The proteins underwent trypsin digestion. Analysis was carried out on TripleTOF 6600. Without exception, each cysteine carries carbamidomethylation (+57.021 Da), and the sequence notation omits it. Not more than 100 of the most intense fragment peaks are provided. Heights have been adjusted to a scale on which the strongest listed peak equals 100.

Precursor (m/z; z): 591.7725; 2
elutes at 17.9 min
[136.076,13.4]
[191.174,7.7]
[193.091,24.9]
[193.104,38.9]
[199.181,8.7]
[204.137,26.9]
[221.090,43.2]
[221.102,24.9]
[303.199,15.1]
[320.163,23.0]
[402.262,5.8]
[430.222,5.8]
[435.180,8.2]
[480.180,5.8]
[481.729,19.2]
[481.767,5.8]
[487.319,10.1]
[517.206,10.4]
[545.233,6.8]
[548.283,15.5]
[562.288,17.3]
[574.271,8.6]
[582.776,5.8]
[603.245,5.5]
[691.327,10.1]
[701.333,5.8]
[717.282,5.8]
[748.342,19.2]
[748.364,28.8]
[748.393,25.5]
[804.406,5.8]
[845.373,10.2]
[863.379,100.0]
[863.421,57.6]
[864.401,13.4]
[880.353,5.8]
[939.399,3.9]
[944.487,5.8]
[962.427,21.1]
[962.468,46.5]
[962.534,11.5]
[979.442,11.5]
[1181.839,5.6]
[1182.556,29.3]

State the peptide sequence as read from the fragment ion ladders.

For the precursor at m/z 591.7725 in charge state 2+, the neutral mass is 1181.530 Da.

Reading from the C-terminal end, the y series starts at water plus a proton (19.018):
y2 204.137: +185.119 = maybe G + K; order not shown
y3 303.199: +99.062 = V
y4 402.262: +99.063 = V
y5 562.288: +160.026 = C(+57.02)
y6 691.327: +129.039 = E
y7 748.364: +57.037 = G
y8 863.379: +115.015 = D
Taking the last y ion from MH+ leaves 319.16 = maybe R + Y; order not shown

b-ion series, N-terminus onward, starting at 1.007 (a proton):
b2 221.090: +220.083 = maybe G + Y; order not shown
b3 320.163: +99.073 = V
b4 435.180: +115.017 = D
b? 880.353: +445.173 = a gap that this step does not resolve
What remains between the final b ion and the whole peptide (MH+, less water)? 284.17 = maybe Q + R; order not shown

So far the sequence reads (220.083 Da)VDGECVV(185.119 Da), with masses in place of the unread parts.

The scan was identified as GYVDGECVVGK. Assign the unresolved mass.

220.083: GY, 220.085 by calculation
185.119: GK, 185.116 by calculation
The peptide's calculated mass is 1181.539 Da.

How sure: 99%
Fragment annotation:
- 204.14: y2
- 303.20: y3
- 402.26: y4
- 562.29: y5
- 691.33: y6
- 748.36: y7
- 863.38: y8
- 962.47: y9
- 481.73: y9++
- 221.09: b2
- 320.16: b3
- 435.18: b4
- 880.35: b8
- 979.44: b9
- 845.37: y8-H2O
- 944.49: y9-H2O
- 603.25: b6-H2O
- 193.10: a2
- 582.78: parent-H2O++
- 136.08: Imm-Y